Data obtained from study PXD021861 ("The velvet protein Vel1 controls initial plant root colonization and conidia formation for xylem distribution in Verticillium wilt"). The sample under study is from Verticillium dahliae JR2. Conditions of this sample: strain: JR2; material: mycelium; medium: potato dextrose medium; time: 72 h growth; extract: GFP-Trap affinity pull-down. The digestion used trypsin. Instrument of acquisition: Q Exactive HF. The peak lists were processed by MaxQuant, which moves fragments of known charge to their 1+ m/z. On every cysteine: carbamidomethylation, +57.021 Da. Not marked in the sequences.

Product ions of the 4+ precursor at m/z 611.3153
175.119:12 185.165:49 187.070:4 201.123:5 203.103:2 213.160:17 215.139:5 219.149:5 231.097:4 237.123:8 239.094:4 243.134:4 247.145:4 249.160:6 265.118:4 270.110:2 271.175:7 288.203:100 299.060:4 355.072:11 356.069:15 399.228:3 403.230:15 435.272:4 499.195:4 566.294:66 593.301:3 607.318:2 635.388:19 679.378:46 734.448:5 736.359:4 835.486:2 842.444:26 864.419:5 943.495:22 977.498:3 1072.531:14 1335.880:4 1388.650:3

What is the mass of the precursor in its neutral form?
The calculation (m/z − 1.00728) × 4 returns 2441.232 Da.

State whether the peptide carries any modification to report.
None.

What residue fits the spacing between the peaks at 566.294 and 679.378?
The residue matching the gap of 113.084 is leucine or isoleucine (L/I), residue mass 113.084.

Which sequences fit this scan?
{"LVADTEEKKNELETYIYDLR": "99%"}

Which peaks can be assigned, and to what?
* 175.119 = y1+
* 185.165 = a2+
* 187.070 = internal-AD
* 203.103 = internal-TE-CO
* 213.160 = b2+
* 215.139 = internal-EL-CO
* 231.097 = internal-TE
* 237.123 = internal-TY-CO
* 243.134 = internal-EL
* 265.118 = internal-TY
* 271.175 = y2-NH3+
* 288.203 = y2+
* 399.228 = b4+
* 403.230 = y3+
* 566.294 = y4+
* 679.378 = y5+
* 842.444 = y6+
* 943.495 = y7+
* 1072.531 = y8+